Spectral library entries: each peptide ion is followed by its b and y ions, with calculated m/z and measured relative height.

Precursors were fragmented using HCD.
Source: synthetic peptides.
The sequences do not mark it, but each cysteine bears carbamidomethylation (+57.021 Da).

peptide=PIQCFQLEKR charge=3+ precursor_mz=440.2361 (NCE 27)
152.111 (6) <y2++>
175.119 (17) <y1+>
211.144 (27) <b2+>
273.174 (8) <y4++>
303.214 (36) <y2+>
337.203 (5) <y5++>
339.203 (17) <b3+>
410.737 (8) <y6++>
432.257 (41) <y3+>
490.753 (33) <y7++>
499.233 (33) <b4+>
545.341 (70) <y4+>
554.782 (100) <y8++>
611.324 (86) <y9++>
646.302 (12) <b5+>
673.399 (26) <y5+>
774.360 (9) <b6+>
820.468 (20) <y6+>
980.498 (21) <y7+>

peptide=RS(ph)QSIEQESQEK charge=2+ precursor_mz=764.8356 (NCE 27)
147.113 (54) <y1+>
276.155 (55) <y2+>
324.107 (62) <b2+>
404.214 (22) <y3+>
452.165 (7) <b3+>
455.195 (2) <b7++>
491.246 (100) <y4+>
519.716 (9) <b8++>
539.197 (12) <b4+>
563.232 (5) <b9++>
620.289 (37) <y5+>
627.262 (4) <b10++>
652.281 (33) <b5+>
691.783 (24) <b11++>
748.347 (57) <y6+>
781.324 (65) <b6+>
877.390 (59) <y7+>
909.383 (30) <b7+>
990.474 (14) <y8+>
1038.425 (48) <b8+>
1077.506 (18) <y9+>
1125.457 (10) <b9+>
1205.564 (24) <y10+>
1253.516 (19) <b10+>
1372.563 (4) <y11+>
1382.558 (36) <b11+>

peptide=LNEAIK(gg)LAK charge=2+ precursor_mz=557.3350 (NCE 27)
147.113 (18) <y1+>
218.150 (14) <y2+>
228.134 (58) <b2+>
331.234 (17) <y3+>
357.177 (25) <b3+>
428.214 (19) <b4+>
443.771 (4) <y7++>
500.793 (26) <y8++>
541.298 (7) <b5+>
573.372 (48) <y4+>
686.456 (48) <y5+>
757.493 (66) <y6+>
783.436 (4) <b6+>
886.536 (100) <y7+>
896.520 (6) <b7+>
967.557 (7) <b8+>
1000.579 (40) <y8+>

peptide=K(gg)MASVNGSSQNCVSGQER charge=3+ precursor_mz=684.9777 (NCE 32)
175.119 (7) <y1+>
304.162 (6) <y2+>
374.186 (5) <b2+>
445.223 (9) <b3+>
489.242 (28) <y4+>
532.255 (5) <b4+>
576.274 (100) <y5+>
631.323 (16) <b5+>
675.342 (44) <y6+>
689.796 (5) <b12++>
745.366 (8) <b6+>
802.388 (11) <b7+>
835.373 (41) <y7+>
889.420 (9) <b8+>
949.416 (49) <y8+>
976.452 (6) <b9+>
1077.474 (9) <y9+>

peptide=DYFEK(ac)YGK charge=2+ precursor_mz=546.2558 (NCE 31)
147.113 (5) <y1+>
204.134 (13) <y2+>
279.098 (26) <b2+>
367.198 (30) <y3+>
407.211 (13) <y6++>
426.166 (3) <b3+>
488.742 (1) <y7++>
537.303 (36) <y4+>
666.346 (47) <y5+>
813.414 (100) <y6+>

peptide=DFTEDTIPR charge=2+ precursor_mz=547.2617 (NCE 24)
175.119 (2) <y1+>
263.103 (41) <b2+>
272.172 (43) <y2+>
364.150 (18) <b3+>
385.256 (9) <y3+>
416.214 (26) <y7++>
486.303 (19) <y4+>
489.748 (3) <y8++>
493.193 (3) <b4+>
601.330 (52) <y5+>
608.220 (3) <b5+>
709.268 (5) <b6+>
730.373 (53) <y6+>
822.352 (2) <b7+>
831.421 (100) <y7+>

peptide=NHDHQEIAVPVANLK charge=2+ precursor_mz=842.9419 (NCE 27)
147.113 (9) <y1+>
252.109 (21) <b2+>
260.197 (11) <y2+>
367.136 (21) <b3+>
374.240 (12) <y3+>
445.277 (16) <y4+>
473.212 (6) <b8++>
504.195 (14) <b4+>
522.747 (13) <b9++>
571.273 (6) <b10++>
620.807 (4) <b11++>
632.254 (11) <b5+>
641.398 (100) <y6+>
659.878 (12) <y12++>
713.347 (18) <b13++>
717.391 (13) <y13++>
740.466 (13) <y7+>
761.296 (14) <b6+>
769.889 (16) <b14++>
785.920 (18) <y14++>
811.504 (15) <y8+>
874.380 (22) <b7+>
924.588 (14) <y9+>
945.417 (28) <b8+>
1044.486 (83) <b9+>
1053.630 (15) <y10+>
1181.689 (14) <y11+>
1240.607 (7) <b11+>
1311.644 (7) <b12+>
1318.748 (22) <y12+>
1425.687 (5) <b13+>
1433.775 (14) <y13+>

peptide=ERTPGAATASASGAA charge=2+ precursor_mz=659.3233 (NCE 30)
161.092 (83) <y2+>
218.114 (37) <y3+>
286.151 (10) <b2+>
305.146 (56) <y4+>
342.177 (8) <b7++>
376.183 (19) <y5+>
387.199 (44) <b3+>
392.701 (37) <b8++>
428.220 (48) <b9++>
471.736 (62) <b10++>
484.251 (15) <b4+>
507.254 (25) <b11++>
534.252 (12) <y7+>
541.273 (10) <b5+>
550.770 (40) <b12++>
579.281 (75) <b13++>
612.310 (33) <b6+>
614.799 (56) <b14++>
635.299 (8) <y8+>
683.347 (65) <b7+>
784.395 (50) <b8+>
855.432 (98) <b9+>
931.448 (13) <y12+>
942.464 (75) <b10+>
1013.501 (100) <b11+>
1100.533 (67) <b12+>
1157.555 (69) <b13+>

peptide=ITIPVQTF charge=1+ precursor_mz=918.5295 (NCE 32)
166.086 (31) <y1+>
215.139 (9) <b2+>
267.134 (5) <y2+>
395.193 (33) <y3+>
425.276 (8) <b4+>
494.261 (3) <y4+>
591.314 (100) <y5+>
704.398 (14) <y6+>
805.445 (5) <y7+>

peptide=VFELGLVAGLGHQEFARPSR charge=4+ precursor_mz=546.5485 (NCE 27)
247.144 (40) <b2+>
376.187 (17) <b3+>
433.230 (2) <y11+++>
452.237 (7) <y12+++>
475.916 (19) <y13+++>
489.271 (2) <b4+>
508.939 (24) <y14+++>
546.634 (26) <y15+++>
564.289 (10) <y9++>
565.641 (55) <y16+++>
592.800 (26) <y10++>
603.336 (40) <y17+++>
641.348 (7) <b18+++>
646.350 (38) <y18+++>
649.342 (12) <y11++>
659.376 (5) <b6+>
670.358 (5) <b19+++>
677.852 (67) <y12++>
695.373 (21) <y19+++>
713.371 (100) <y13++>
762.905 (55) <y14++>
819.447 (7) <y15++>
847.958 (38) <y16++>
904.500 (12) <y17++>

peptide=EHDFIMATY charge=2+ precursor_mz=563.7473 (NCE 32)
182.081 (100) <y1+>
267.109 (22) <b2+>
283.129 (58) <y2+>
354.166 (2) <y3+>
382.136 (31) <b3+>
529.204 (50) <b4+>
642.288 (73) <b5+>
773.329 (42) <b6+>
844.366 (32) <b7+>
945.413 (5) <b8+>

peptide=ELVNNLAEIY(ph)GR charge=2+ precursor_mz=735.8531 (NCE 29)
175.119 (12) <y1+>
232.140 (4) <y2+>
243.134 (31) <b2+>
342.202 (8) <b3+>
456.245 (2) <b4+>
475.170 (22) <y3+>
588.254 (25) <y4+>
683.372 (4) <b6+>
717.297 (23) <y5+>
788.334 (100) <y6+>
883.452 (4) <b8+>
901.418 (28) <y7+>
1015.461 (23) <y8+>
1129.504 (40) <y9+>
1228.572 (12) <y10+>

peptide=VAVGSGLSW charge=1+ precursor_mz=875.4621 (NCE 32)
171.113 (38) <b2+>
205.097 (23) <y1+>
270.181 (16) <b3+>
292.129 (100) <y2+>
327.203 (11) <b4+>
405.213 (6) <y3+>
414.235 (39) <b5+>
471.256 (28) <b6+>
549.267 (7) <y5+>
584.340 (24) <b7+>
606.288 (16) <y6+>
671.372 (13) <b8+>
705.357 (24) <y7+>